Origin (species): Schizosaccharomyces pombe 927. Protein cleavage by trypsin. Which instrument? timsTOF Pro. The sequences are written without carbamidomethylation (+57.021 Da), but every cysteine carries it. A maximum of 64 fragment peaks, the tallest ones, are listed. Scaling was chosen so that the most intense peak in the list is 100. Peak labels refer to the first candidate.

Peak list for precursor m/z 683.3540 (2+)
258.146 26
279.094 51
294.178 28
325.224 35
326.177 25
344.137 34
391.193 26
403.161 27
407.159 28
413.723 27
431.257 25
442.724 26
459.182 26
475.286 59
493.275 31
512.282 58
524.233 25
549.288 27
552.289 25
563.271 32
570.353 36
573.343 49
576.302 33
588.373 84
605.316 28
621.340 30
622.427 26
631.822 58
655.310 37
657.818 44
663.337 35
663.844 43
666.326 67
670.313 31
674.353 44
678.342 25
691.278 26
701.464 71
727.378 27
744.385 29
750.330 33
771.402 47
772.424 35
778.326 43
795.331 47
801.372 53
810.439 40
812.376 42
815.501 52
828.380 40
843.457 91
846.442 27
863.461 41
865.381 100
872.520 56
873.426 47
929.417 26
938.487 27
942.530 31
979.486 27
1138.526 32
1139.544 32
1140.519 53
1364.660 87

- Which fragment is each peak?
  475.286 → y4
588.373 → y5 +L
701.464 → y6 +L
815.501 → y7 +N
872.520 → y8 +G
279.094 → b2 +YD
778.326 → b7
570.353 → y5-H2O
873.426 → b8-H2O
674.353 → p-H2O++

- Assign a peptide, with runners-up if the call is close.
  YDTNGNLLTKLN (0.99)

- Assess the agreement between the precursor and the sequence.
  Computed m/z 683.3541, giving -0.1 ppm error.